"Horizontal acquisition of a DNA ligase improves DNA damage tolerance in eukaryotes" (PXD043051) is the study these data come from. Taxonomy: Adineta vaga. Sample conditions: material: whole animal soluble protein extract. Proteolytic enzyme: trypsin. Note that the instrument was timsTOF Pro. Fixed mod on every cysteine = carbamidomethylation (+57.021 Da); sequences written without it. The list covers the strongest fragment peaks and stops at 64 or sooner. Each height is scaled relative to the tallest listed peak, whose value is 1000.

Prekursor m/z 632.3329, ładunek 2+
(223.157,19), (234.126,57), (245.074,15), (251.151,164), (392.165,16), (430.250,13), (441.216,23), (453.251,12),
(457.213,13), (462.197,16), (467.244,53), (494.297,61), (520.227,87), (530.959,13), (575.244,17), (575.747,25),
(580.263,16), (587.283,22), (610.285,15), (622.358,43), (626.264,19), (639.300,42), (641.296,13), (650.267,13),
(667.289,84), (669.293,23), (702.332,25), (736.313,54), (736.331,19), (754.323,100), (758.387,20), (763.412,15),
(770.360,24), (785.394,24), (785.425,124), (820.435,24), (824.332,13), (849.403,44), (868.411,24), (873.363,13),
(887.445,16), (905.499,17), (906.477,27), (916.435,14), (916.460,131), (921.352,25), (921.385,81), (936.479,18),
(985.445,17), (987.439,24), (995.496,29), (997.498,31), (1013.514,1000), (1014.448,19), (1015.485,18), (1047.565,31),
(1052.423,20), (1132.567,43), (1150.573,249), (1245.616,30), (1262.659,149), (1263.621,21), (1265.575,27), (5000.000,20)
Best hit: IHPMYQFSLK (confidence 99%)
Modifications: none
Explained intensity: 63%
Backbone bonds with an ion: 6 of 9
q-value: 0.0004
Precursor neutral mass: 1262.651 Da
Residues the ladder does not order: F7-K10
Assigned peaks: 223.16: a2 | 251.15: b2 | 392.17: internal PMY | 494.30: y4 | 520.23: internal PMYQ | 622.36: y5 | 667.29: internal PMYQF | 754.32: internal PMYQFS | 770.36: b6 | 785.43: y6 | 916.46: y7 | 987.44: b8-NH3 | 995.50: y8-H2O | 1013.51: y8 | 1132.57: y9-H2O | 1150.57: y9